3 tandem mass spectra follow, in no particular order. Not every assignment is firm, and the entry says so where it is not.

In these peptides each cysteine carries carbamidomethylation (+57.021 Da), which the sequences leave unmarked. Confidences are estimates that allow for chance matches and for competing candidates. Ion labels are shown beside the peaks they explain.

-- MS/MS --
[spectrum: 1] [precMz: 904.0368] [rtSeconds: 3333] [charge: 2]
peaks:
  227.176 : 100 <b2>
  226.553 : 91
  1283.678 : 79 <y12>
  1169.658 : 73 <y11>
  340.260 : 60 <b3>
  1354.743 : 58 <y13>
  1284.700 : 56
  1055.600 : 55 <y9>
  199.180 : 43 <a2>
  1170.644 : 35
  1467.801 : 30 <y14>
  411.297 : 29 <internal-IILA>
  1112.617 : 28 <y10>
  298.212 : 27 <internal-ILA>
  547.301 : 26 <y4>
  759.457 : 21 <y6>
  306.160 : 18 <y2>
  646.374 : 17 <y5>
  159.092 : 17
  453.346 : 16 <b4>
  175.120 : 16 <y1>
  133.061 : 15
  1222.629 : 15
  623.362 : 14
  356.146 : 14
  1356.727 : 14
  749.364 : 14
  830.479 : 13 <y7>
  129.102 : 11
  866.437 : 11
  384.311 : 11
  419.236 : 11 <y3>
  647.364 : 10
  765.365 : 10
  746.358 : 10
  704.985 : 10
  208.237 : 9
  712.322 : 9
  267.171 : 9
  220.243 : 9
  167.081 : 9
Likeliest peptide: LIILANGGPQALVQIMR [99%]
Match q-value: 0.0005
Taxon: Homo sapiens
Measured neutral mass: 1806.059 Da

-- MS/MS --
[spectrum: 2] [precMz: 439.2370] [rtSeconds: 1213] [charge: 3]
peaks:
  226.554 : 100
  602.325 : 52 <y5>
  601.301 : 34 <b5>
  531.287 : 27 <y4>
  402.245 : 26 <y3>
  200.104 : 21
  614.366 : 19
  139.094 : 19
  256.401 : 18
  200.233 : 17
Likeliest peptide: NTKQEIAEINR [90%]
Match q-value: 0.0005
Measured neutral mass: 1314.689 Da

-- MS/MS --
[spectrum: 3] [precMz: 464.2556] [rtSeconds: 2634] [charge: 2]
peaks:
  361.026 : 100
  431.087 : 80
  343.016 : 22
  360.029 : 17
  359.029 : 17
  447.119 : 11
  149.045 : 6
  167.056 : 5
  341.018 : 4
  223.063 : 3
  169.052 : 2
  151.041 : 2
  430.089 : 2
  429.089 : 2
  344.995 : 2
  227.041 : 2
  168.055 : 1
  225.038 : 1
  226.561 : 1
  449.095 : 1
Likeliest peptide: AGPIWDLR [40%]
Measured neutral mass: 926.497 Da

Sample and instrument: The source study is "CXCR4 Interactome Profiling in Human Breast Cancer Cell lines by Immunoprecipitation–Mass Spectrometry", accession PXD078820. Species sampled: Homo sapiens. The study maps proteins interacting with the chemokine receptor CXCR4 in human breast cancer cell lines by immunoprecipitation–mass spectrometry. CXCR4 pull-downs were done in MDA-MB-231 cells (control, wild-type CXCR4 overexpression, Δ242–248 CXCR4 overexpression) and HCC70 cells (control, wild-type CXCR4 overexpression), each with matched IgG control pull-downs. Sample details: material: breast cancer cells; treatment: IgG control immunoprecipitation. The protease here was trypsin. Peptides were fragmented with HCD and the spectra were recorded on Q Exactive HF.